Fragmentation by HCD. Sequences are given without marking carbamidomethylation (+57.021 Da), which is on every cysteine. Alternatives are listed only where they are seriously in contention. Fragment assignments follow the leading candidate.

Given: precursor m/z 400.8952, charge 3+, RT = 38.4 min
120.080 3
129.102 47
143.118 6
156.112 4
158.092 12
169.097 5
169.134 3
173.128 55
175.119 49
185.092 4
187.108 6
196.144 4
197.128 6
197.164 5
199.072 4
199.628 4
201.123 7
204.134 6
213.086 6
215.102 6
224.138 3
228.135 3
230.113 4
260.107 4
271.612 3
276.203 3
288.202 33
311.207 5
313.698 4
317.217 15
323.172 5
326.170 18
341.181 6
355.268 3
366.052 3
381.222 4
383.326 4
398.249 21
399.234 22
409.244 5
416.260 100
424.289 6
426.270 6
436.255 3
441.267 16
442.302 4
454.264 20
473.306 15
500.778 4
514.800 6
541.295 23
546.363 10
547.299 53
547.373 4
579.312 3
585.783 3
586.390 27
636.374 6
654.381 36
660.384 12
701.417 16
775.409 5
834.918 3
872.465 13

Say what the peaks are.
y1 +R at 175.119; y2 +L at 288.202; y3 +Q at 416.260; y4 +M at 547.299; y5 +L at 660.384; y6 +D at 775.409; y7 +P at 872.465; y8^2 +K at 500.778; b2 +SL at 201.123; b4 +KP at 426.270; b5 +D at 541.295; b6 +L at 654.381; y1-NH3 at 158.092; y3-H2O at 398.249; y3-NH3 at 399.234; b3-H2O at 311.207; b4-NH3 at 409.244; b6-H2O at 636.374; a2 at 173.128; int PD-CO at 185.092; int PD at 213.086; int MQ at 260.107; int PDL at 326.170; int KPD at 341.181; int LKPD at 454.264

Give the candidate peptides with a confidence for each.
SLKPDLMQLR, 99%

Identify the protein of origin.
Phosphatidylinositol 3-kinase regulatory subunit beta (PIK3R2, O00459), residues 562 to 571.

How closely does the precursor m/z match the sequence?
The computed m/z is 400.8972; the error is therefore -4.9 ppm.

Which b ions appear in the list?
b2, b4, b5 and b6.

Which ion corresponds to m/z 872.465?
m/z 872.465: y7, the last 7 residues (PDLMQLR), charge 1+.